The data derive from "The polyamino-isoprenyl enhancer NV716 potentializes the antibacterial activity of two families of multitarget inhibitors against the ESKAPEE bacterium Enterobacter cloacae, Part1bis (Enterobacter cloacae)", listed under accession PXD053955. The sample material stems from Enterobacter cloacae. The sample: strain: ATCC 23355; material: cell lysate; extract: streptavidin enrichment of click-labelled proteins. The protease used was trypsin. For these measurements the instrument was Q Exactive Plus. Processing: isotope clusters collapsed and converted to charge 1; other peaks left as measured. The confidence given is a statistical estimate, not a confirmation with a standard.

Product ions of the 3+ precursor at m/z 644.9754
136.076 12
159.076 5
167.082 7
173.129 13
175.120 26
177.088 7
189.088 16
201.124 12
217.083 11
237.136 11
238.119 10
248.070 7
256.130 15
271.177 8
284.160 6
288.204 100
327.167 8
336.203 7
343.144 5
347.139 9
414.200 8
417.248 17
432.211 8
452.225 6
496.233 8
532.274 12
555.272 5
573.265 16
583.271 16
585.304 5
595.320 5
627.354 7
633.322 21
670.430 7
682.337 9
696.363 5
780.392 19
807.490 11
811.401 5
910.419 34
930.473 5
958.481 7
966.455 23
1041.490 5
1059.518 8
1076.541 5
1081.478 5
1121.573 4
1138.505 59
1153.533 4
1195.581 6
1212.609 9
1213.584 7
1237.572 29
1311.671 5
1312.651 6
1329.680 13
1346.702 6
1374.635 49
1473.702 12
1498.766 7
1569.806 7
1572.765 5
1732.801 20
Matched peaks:
- y1 +R, 175.120
- y3 +IE, 417.248
- y4 +D, 532.274
- y5 +T, 633.322
- y6 +F, 780.392
- y8 +GE, 966.455
- y9 +D, 1081.478
- y10 +G, 1138.505
- y11 +V, 1237.572
- y12 +H, 1374.635
- y13 +V, 1473.702
- y14 +V, 1572.765
- y15 +C[Carbamidomethyl], 1732.801
- y16^2 +S, 910.419
- b2 +IS, 201.124
- b11, 1153.533
- b3-H2O, 343.144
- a2, 173.129
- int. TD-CO, 189.088
- int. TD, 217.083
- int. VH, 237.136
- int. SC[Carbamidomethyl], 248.070
- int. VVH, 336.203
- int. SC[Carbamidomethyl]V, 347.139
- int. C[Carbamidomethyl]VVH, 496.233
Sequences that fit:
- ISC[Carbamidomethyl]VVHVGDGEFTDIER: 0.99
Chemical formula: C82H129N23O29S | Intensity explained: 53% | Backbone bonds with an ion: 14 of 16 | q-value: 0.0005 | Observed mass: 1931.904 Da | Residues the ladder does not order: G10-E11, I15-E16